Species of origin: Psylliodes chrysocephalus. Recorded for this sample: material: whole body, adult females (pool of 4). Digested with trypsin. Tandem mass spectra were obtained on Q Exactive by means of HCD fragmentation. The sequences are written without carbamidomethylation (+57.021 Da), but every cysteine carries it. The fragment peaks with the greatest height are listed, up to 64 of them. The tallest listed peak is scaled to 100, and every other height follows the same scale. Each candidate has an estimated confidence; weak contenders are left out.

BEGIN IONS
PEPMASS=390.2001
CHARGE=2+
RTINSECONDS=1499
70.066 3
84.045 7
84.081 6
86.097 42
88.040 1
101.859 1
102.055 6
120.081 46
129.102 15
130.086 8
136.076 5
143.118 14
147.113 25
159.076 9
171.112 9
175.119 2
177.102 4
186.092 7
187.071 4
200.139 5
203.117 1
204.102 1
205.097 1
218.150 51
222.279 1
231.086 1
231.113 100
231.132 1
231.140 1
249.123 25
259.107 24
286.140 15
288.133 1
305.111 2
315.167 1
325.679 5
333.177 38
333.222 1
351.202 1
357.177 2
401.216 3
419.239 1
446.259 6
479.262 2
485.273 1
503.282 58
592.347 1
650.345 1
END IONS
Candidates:
- EFGLDAK [confident, 99%]
Formula: C35H54N8O12; Theoretical neutral mass: 778.3861 Da; Matched intensity: 76%; Cleavages seen: 6 of 6; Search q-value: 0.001; From protein: fumarate hydratase (PSYICH_LOCUS5614, A0A9P0GC51); Location: 100-106; Species: Psylliodes chrysocephalus; Measured neutral mass: 778.386 Da; Order not fixed by the main ion series: none
Marked peaks:
- 503.282: y(5)
- 218.150: y(2)
- 120.081: F immonium
- 86.097: L/I immonium
- 333.177: y(3)
- 249.123: a(2)
- 147.113: y(1)
- 259.107: b(2)-H2O
- 129.102: y(1)-H2O
- 286.140: internal GLD
- 143.118: internal GL-CO
- 159.076: internal DA-CO
- 171.112: internal GL
- 130.086: y(1)-NH3
- 84.045: E-H2O immonium
- 102.055: a(1)
- 84.081: K-NH3 immonium
- 446.259: y(4)
- 200.139: y(2)-H2O
- 325.679: y(6) 2+
- 187.071: internal DA
- 177.102: internal FG-CO
- 357.177: internal GLDA
- 315.167: y(3)-H2O
- 650.345: y(6)
- 88.040: D immonium
- 205.097: internal FG
- 485.273: y(5)-H2O